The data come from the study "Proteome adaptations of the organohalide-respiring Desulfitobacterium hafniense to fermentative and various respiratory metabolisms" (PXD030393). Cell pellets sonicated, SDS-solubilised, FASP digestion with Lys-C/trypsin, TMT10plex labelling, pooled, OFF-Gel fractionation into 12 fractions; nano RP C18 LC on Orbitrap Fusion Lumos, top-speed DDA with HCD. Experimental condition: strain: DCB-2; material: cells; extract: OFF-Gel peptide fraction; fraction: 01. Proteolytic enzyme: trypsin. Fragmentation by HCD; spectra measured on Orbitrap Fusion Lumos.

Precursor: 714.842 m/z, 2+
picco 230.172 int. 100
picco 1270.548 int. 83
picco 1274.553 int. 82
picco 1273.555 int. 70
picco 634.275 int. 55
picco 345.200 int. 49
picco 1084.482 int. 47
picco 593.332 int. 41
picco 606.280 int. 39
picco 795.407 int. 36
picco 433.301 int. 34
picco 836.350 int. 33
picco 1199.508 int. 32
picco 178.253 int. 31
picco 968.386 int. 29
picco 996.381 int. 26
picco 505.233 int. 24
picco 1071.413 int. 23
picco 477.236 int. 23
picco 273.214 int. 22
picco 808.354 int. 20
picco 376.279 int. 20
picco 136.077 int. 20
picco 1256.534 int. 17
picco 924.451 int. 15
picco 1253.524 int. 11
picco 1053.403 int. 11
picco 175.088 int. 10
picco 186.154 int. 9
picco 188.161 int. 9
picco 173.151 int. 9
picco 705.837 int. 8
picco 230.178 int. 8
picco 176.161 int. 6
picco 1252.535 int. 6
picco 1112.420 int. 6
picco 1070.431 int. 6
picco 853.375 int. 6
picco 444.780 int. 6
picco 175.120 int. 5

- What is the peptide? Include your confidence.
  [+229.1629]-DC[+57.0215]EW[+15.9949]C[+57.0215]GK[+229.1629] [probable, 90%]

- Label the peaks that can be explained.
  230.172 = tag ion, 345.200 = b1, 376.279 = y1, 433.301 = y2, 477.236 = a2, 505.233 = b2, 593.332 = y3, 606.280 = a3, 634.275 = b3, 705.837 = precursor-H2O^2, 795.407 = y4, 808.354 = a4, 836.350 = b4, 924.451 = y5, 968.386 = a5, 996.381 = b5, 1053.403 = b6, 1084.482 = y6

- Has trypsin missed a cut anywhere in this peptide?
  It has none.

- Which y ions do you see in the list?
  y1, y2, y3, y4, y5 and y6.

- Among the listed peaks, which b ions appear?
  b1, b2, b3, b4, b5 and b6.

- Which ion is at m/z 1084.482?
  m/z 1084.482 is assigned as y6, that is, the last 6 residues (CEWCGK), charge 1+.